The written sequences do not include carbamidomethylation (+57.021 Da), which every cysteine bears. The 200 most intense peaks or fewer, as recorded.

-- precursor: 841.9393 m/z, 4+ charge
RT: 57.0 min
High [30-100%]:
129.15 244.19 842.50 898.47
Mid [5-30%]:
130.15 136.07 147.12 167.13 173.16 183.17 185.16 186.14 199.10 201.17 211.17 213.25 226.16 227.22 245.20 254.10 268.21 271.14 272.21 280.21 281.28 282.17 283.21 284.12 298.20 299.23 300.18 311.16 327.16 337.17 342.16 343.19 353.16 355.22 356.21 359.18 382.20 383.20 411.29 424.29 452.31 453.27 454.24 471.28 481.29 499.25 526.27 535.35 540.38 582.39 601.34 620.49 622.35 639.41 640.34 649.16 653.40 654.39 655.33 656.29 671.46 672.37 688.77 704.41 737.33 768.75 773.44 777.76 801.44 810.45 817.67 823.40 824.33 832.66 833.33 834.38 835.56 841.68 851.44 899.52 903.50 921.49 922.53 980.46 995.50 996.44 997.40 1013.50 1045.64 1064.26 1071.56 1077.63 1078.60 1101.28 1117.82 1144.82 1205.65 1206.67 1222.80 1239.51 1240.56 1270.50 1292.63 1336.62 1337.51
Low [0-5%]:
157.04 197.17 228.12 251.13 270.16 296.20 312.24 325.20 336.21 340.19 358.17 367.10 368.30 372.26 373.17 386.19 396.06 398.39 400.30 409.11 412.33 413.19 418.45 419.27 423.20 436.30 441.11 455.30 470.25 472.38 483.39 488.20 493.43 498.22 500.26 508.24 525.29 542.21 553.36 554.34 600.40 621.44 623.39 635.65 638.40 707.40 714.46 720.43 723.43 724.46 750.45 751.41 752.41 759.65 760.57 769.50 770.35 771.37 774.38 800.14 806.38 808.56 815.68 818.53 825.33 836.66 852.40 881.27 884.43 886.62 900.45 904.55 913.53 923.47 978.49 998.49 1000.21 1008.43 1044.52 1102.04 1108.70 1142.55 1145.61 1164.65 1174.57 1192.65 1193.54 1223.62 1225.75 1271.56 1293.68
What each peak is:
ion	m/z
y2	244.19
y8	898.47
y1-H2O	129.15
imm. Y	136.07
y9-NH3	996.44
y3-NH3	342.16
y1	147.12
y2-H2O	226.16
b9	921.49
b7	671.46
b3	299.23
y8 iso1	899.52
b8	834.38
b3-NH3	282.17
y9-NH3 iso1	997.40
b5	499.25
a5 or y4-NH3	471.28
y9-H2O	995.50
b5-H2O	481.29
b9-H2O	903.50
b4-H2O	382.20
b7 iso1	672.37
y5	601.34
b8 iso1	835.56
y3	359.18
y9	1013.50
y7	801.44
b4	400.30
y6	714.46
y4	488.20
b6	600.40
b5 iso1	500.26
y10	1142.55
Potential peptides:
1) KGITVTAYSPLGSPDRPWAKPEDPSLLEDPK, 99%
Precursor mass error: -2.1 ppm | Matched intensity: 32% | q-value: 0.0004 | Termini: one end was not made by the enzyme

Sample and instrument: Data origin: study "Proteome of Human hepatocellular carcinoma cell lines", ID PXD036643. The sample was taken from Homo sapiens. Proteolytic enzyme: trypsin. The instrument was Q Exactive HF, and the fragmentation method was HCD. Expect fragment mass errors of up to 0.5 m/z.